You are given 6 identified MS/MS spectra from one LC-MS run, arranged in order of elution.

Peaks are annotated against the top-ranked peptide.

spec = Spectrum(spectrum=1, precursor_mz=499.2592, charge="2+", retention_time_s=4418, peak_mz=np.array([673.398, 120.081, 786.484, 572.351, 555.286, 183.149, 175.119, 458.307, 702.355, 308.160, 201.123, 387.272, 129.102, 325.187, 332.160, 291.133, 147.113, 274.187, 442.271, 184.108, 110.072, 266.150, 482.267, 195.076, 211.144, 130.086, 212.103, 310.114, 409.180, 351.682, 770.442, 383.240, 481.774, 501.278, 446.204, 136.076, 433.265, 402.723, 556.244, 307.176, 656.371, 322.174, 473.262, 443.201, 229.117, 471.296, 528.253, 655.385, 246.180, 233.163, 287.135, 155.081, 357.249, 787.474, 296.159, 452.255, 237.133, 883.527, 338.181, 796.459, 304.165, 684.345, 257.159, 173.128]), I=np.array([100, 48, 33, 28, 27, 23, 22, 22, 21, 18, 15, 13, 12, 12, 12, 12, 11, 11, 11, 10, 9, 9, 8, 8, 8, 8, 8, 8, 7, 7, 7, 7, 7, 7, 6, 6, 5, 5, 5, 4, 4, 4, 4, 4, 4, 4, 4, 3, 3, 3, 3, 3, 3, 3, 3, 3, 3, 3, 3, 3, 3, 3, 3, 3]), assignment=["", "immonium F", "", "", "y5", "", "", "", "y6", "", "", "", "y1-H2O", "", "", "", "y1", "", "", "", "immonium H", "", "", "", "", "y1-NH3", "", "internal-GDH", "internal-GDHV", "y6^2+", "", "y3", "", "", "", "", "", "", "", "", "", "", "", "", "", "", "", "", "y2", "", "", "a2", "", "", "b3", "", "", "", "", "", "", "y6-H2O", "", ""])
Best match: [Gln->pyro-Glu]-QALFGDHVK
Confidence in the match: near certain
Next best: -
Mods: cyclisation to pyroglutamate on the N-terminus | Backbone bonds with an ion: 5 of 8 | From protein: Monoacylglycerol lipase ABHD2 (Abhd2, Q9QXM0) | Stretches of unproven order: Q1-L3, G5-D6
Likely interfering peptide: NPITNALVR, 2+, precursor 499.29. Ions: y1 175.119, b2 212.103, y2 274.187, b3 325.187, y3 387.272, y4 458.307, y5 572.351, y6 673.398, y7 786.484

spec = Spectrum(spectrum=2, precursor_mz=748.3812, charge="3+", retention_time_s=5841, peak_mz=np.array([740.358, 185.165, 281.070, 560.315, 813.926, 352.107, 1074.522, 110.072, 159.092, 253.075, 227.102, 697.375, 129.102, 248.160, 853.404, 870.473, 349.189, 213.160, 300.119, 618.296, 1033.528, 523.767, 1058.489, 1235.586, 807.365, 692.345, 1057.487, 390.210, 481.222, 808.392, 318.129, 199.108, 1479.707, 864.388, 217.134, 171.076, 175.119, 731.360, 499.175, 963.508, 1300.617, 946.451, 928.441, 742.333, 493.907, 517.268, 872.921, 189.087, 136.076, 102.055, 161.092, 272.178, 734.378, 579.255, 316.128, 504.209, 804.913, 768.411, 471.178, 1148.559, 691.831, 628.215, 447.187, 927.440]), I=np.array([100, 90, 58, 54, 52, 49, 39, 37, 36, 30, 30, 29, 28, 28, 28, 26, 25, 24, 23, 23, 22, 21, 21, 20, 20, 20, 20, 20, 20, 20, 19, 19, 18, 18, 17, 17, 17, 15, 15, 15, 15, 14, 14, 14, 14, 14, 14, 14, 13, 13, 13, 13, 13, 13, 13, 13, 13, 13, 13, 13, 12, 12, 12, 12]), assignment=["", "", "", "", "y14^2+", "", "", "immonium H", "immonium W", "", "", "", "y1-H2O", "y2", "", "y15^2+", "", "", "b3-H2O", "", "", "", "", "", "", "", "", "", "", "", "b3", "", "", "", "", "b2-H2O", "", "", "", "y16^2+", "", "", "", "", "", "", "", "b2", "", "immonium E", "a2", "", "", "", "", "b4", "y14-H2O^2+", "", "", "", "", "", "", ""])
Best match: TSEWIGTLVEQHRETLDTK
Confidence in the match: very likely
Next best: -
Mods: none | Backbone bonds with an ion: 5 of 18 | Stretches of unproven order: T1-S2, G6-D17, T18-K19

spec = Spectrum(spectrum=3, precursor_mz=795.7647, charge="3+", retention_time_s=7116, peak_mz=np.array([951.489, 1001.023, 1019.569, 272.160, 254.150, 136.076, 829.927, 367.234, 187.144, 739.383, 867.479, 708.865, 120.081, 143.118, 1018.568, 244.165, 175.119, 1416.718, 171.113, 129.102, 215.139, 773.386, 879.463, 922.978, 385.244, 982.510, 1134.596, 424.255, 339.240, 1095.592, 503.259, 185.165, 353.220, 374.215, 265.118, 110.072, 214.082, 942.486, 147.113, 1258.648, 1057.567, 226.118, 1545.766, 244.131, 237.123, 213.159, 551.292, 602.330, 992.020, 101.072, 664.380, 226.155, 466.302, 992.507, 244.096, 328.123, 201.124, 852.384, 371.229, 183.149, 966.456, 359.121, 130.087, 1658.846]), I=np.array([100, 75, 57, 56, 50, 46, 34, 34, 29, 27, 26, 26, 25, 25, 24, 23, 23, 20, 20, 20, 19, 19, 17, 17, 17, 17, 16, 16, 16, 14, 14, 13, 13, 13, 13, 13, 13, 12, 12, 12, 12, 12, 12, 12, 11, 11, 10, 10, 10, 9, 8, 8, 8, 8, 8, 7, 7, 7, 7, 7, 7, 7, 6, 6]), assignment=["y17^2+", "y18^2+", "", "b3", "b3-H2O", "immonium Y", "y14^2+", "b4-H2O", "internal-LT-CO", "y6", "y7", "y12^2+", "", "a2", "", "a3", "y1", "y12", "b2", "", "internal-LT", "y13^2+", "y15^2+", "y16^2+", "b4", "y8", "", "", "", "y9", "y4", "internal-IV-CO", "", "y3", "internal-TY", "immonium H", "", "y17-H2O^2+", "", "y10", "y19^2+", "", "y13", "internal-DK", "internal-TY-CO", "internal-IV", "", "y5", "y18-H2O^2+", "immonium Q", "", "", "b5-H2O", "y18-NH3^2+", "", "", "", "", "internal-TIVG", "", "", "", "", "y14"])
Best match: GLTIVGSVLEGTYLDKHVEAQR
Confidence in the match: near certain
Next best: -
Mods: none | Backbone bonds with an ion: 18 of 21 | From protein: Solute carrier family 12 member 7 (Slc12a7, Q9WVL3) | Stretches of unproven order: G1-L2, G11-T12, A20-Q21

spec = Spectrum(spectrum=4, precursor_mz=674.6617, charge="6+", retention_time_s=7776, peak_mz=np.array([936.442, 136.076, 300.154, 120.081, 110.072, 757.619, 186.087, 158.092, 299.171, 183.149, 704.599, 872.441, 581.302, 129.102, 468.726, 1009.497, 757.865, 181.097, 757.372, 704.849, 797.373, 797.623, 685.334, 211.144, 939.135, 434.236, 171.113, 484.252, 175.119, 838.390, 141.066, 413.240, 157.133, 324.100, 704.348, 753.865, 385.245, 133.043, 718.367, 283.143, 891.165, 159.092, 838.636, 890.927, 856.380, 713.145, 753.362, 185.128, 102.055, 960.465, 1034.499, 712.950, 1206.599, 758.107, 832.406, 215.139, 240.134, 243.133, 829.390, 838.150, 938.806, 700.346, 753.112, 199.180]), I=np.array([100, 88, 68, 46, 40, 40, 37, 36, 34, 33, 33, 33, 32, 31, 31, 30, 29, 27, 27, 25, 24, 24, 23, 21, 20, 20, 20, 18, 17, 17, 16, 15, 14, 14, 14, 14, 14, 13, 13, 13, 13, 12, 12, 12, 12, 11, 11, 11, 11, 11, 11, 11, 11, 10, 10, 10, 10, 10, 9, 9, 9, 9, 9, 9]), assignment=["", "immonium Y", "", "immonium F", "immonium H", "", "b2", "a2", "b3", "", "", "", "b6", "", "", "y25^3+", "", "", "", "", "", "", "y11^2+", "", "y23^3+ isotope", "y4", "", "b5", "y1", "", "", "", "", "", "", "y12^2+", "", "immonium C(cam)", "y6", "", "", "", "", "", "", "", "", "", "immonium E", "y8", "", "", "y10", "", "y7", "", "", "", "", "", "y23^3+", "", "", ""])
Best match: NALANPLYC[Carbamidomethyl]PDYRMGKITSEELHYFVQNHFTSAR
Confidence in the match: very likely
Next best: -
Mods: carbamidomethylation on C9 | Backbone bonds with an ion: 14 of 33 | From protein: Cytochrome b-c1 complex subunit 2, mitochondrial (Uqcrc2, Q9DB77) | Stretches of unproven order: N1-A2, A4-N5, L7-C9, P10-D11, Y12-L22, F25-V26, H29-F30, T31-A33

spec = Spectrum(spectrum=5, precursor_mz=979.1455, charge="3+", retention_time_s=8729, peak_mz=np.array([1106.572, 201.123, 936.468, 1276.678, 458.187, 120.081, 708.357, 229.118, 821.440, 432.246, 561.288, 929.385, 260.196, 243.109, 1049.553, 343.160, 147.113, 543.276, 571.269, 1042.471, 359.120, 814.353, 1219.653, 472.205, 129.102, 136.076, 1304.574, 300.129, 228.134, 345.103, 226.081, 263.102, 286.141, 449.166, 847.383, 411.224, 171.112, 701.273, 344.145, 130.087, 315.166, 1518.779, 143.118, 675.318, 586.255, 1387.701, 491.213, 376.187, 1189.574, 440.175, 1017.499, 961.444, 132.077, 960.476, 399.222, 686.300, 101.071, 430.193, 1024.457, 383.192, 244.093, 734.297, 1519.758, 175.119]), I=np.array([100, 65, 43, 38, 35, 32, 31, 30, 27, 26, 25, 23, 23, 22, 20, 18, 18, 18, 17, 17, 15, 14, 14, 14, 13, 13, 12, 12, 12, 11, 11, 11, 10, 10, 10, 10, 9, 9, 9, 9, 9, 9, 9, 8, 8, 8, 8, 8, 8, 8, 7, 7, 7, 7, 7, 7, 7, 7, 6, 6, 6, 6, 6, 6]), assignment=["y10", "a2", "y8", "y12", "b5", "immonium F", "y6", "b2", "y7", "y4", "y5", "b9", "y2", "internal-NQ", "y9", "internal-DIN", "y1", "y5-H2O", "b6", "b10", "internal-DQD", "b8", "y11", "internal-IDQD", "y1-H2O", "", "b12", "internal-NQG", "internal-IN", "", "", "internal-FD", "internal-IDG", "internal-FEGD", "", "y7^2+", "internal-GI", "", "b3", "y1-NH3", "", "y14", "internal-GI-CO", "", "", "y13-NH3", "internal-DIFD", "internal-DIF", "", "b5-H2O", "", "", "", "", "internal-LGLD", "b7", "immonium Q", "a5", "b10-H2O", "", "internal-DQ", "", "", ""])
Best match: DIDGGIDQDIFDINQGLGLDLFEGDIK
Confidence in the match: near certain
Next best: -
Mods: none | Backbone bonds with an ion: 21 of 26 | From protein: Meprin A subunit beta (Mep1b, Q61847) | Stretches of unproven order: D1-I2, F11-D12, N14-Q15, G24-D25

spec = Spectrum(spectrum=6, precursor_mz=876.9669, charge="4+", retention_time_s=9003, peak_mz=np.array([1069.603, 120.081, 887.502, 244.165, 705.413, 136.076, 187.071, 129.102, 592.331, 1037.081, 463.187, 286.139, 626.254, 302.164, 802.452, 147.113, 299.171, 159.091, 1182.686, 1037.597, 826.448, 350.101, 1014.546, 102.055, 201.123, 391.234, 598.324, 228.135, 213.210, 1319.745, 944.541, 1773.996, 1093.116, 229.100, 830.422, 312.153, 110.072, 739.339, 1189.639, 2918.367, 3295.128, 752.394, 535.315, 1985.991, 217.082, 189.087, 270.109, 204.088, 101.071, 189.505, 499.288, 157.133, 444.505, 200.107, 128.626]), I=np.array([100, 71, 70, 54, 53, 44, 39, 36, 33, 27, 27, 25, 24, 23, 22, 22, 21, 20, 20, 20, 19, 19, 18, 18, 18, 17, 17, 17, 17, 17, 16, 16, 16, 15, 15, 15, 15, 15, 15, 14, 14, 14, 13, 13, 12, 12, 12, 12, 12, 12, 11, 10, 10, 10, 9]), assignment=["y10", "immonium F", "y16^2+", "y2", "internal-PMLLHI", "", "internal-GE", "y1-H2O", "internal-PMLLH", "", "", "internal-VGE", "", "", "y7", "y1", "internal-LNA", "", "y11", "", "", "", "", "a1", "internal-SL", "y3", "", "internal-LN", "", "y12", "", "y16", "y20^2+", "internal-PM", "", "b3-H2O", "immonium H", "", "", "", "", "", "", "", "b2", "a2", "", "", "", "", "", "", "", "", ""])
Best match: ESLGEDTGFVGEVLNAIPMLLHIPGLPDKAFPK
Confidence in the match: very likely
Next best: -
Mods: none | Backbone bonds with an ion: 10 of 32 | From protein: Cytochrome P450 2D26 (Cyp2d26, Q8CIM7) | Stretches of unproven order: E1-S2, L3-V13, L14-I17, P18-L21, P24-L26, P27-A30

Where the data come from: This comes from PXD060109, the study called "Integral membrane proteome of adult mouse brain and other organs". The analysed material came from Mus musculus. Membrane preparations extracted with 100 mM Na2CO3 pH 11, pellets solubilized in ComplexioLyte91, short SDS-PAGE, in-gel tryptic digestion; nanoLC C18 reversed-phase, LTQ Orbitrap XL (also Q Exactive HF-X), label-free quantification. Sample conditions: genotype: wild type; material: kidney; extract: integral membrane fraction (carbonate-extracted); time: adult. Cleaved with trypsin.